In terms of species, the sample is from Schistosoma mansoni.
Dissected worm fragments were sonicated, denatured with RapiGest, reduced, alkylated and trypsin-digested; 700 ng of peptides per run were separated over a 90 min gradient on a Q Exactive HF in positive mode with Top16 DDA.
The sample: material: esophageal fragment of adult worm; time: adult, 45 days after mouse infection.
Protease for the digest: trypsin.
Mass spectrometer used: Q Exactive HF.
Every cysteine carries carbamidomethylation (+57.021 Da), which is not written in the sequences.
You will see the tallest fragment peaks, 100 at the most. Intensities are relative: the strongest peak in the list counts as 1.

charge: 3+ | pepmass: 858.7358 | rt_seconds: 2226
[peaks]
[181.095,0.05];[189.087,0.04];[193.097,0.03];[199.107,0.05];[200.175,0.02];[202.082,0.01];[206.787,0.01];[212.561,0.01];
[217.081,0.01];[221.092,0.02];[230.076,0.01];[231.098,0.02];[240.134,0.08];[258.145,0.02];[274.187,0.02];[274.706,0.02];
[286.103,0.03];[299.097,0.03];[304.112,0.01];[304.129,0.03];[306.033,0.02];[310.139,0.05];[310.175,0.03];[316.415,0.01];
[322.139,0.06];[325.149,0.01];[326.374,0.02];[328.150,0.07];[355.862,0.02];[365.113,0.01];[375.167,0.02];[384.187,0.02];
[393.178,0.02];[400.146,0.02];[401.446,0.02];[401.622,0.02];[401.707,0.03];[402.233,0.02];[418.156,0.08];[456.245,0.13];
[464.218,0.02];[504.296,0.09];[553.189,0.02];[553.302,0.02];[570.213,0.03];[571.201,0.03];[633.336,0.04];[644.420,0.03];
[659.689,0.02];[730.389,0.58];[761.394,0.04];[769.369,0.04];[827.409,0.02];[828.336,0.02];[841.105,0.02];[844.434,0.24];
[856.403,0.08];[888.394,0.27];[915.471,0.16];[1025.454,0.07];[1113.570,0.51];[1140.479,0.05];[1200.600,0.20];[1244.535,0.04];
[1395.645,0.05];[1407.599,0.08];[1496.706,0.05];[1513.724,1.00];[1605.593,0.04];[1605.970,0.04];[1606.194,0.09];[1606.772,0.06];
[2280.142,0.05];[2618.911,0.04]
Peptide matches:
1. STDNSTPTEKPSESPTANPEMVVR (very strong)
Modified residues: none; Monoisotopic mass: 2573.1915 Da; Matched intensity: 68%; Bonds covered: 12 of 23; From protein: C2 domain-containing protein (A0A5K4F3F5); Order not shown by the fragments: S1-T2, S5-K10, P11-E13, P15-T16, M21-V22, V23-R24
What each peak is: 181.10 is internal TP-H2O; 189.09 is b2; 199.11 is internal TP; 202.08 is internal NS; 217.08 is internal TD; 230.08 is internal DN; 231.10 is internal TE; 240.13 is internal EK-H2O; 258.15 is internal EK; 274.19 is y2; 286.10 is b3-H2O; 304.11 is b3; 310.14 is internal PTE-H2O; 328.15 is internal PTE; 384.19 is internal PTAN; 400.15 is b4-H2O; 418.16 is b4; 456.25 is internal PTEK; 504.30 is y4; 633.34 is y5; 730.39 is y6; 827.41 is y7-NH3; 844.43 is y7; 915.47 is y8; 1113.57 is y10; 1200.60 is y11; 1496.71 is y14-NH3; 1513.72 is y14